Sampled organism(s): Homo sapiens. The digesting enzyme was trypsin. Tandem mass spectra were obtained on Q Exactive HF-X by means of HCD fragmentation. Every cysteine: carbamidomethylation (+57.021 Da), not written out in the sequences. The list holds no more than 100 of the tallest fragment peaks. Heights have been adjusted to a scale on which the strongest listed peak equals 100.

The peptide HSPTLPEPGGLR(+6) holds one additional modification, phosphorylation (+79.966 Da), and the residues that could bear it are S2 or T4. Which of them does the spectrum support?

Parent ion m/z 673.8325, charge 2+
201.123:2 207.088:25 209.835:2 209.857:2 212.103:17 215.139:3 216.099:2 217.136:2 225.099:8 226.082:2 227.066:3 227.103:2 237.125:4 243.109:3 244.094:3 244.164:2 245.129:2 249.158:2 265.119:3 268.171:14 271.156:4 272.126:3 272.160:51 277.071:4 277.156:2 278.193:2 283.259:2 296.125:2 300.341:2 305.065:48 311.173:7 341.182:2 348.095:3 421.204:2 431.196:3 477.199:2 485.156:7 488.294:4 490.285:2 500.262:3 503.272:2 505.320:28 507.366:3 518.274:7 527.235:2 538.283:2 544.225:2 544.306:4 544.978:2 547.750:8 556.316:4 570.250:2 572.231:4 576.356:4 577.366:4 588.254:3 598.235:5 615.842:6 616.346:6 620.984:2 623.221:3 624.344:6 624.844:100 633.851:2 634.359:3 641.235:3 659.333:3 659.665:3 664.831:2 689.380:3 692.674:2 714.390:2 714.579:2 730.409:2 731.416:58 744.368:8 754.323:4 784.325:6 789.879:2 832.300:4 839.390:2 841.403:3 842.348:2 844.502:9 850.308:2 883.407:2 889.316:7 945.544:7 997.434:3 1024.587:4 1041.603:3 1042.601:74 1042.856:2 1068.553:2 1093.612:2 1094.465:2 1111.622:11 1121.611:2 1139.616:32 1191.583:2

The site turns out to be S2: HS(ph)PTLPEPGGLR(+6). The site that agrees with b2+ at 305.065, y9+ at 945.544 and y10+ at 1042.601 is S2 and not T4.

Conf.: 0.99
Fragment matches:
- b2-H3PO4+, 207.09
- int PGG, 212.10
- int TL, 215.14
- int PE, 227.10
- a2+, 277.07
- b2+, 305.07
- b4-H2O+, 485.16
- y5-NH3+, 488.29
- y5+, 505.32
- b5-H3PO4+, 518.27
- y11-H3PO4++, 556.32
- b5-H2O+, 598.24
- y6-H2O+, 616.35
- precursor-H3PO4++, 624.84
- y6+, 634.36
- precursor-H2O++, 664.83
- y7-NH3+, 714.39
- y7+, 731.42
- b7-H3PO4+, 744.37
- b7+, 842.35
- y8+, 844.50
- y9+, 945.54
- y10-H2O+, 1024.59
- y10+, 1042.60
- b11-H3PO4+, 1068.55
- y11-H3PO4+, 1111.62
- y11-H2O+, 1191.58